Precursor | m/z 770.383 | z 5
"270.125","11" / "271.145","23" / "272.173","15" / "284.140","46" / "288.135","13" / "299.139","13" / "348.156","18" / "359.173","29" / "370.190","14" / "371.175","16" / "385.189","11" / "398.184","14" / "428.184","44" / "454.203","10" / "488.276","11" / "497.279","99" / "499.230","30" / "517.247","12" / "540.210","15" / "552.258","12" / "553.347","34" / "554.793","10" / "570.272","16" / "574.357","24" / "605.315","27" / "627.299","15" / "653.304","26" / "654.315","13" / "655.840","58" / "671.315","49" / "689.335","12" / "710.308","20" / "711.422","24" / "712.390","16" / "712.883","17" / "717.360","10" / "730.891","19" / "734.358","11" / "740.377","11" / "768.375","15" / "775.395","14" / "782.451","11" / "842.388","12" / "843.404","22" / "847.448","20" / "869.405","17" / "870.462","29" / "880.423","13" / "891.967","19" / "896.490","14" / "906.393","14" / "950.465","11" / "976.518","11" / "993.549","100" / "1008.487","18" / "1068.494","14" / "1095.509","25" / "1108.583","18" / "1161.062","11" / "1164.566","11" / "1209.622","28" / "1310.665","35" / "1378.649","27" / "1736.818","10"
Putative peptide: AGTWTATPWSGAGLAVHTGEDPFNITTDPNAHGKEIK
Chance of being right: 0.45
Competing matches: AGTWTATPWSGAGIAVHTGEDPFNITTDPNAHGKEIK 0.45
Fragment matches (top candidate): 270.125 int. TW-18 | 284.140 int. PW | 288.135 int. TW | 359.173 int. WTA | 370.190 y10^3 | 371.175 int. PWS | 385.189 int. TPW | 398.184 b4-18 | 488.276 y9-18^2 | 497.279 y9^2 | 499.230 b5-18 | 517.247 b5 | 554.793 y10^2 | 570.272 b6-18 | 574.357 y5 | 605.315 y11^2 | 655.840 y12^2 | 671.315 b7-18 | 689.335 b7 | 711.422 y6 | 712.390 y13^2 | 768.375 b8-18 | 782.451 y7 | 896.490 y8 | 976.518 y9-17 | 993.549 y9 | 1108.583 y10 | 1161.062 y21^2 | 1209.622 y11 | 1310.665 y12

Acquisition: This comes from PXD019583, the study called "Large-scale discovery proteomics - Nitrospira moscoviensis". Species: Nitrospira moscoviensis. Conditions of this sample: strain: M-1; genome: NZ_CP011801.1; material: cells; medium: NOB mineral salts medium with nitrite; setting: membrane bioreactor, steady state; extract: membrane protein fraction (DDM solubilised). Protease: trypsin. Data were collected on Q Exactive.